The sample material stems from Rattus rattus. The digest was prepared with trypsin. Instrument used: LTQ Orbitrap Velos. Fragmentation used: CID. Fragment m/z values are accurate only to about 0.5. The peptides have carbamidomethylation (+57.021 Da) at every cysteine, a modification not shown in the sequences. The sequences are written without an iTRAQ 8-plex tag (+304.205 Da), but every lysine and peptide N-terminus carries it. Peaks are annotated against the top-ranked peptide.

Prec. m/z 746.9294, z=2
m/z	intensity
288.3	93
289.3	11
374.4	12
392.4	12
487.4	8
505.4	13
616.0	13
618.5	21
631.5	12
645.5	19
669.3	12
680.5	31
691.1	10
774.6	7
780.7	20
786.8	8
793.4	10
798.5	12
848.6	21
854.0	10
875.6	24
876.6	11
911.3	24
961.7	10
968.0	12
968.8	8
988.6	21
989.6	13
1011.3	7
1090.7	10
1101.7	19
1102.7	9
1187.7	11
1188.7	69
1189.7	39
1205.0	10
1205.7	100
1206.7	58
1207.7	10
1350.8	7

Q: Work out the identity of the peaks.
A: 288.3 y2, 392.4 b1, 487.4 b2-H2O, 505.4 b2, 618.5 b3, 645.5 y5, 774.6 y6, 848.6 b5, 875.6 y7, 876.6 y7 M+1, 961.7 b6, 988.6 y8, 989.6 y8 M+1, 1090.7 b7, 1101.7 y9, 1102.7 y9 M+1, 1187.7 b8-H2O, 1205.7 b8, 1206.7 b8 M+1

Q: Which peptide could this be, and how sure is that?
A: SLLTEIEDLR
Conf.: 99%

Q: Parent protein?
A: A-kinase anchoring protein 9 (Akap9, A0A0G2K548, Rattus norvegicus), residues 3032 to 3041; it is shared, with other genes numbering 1.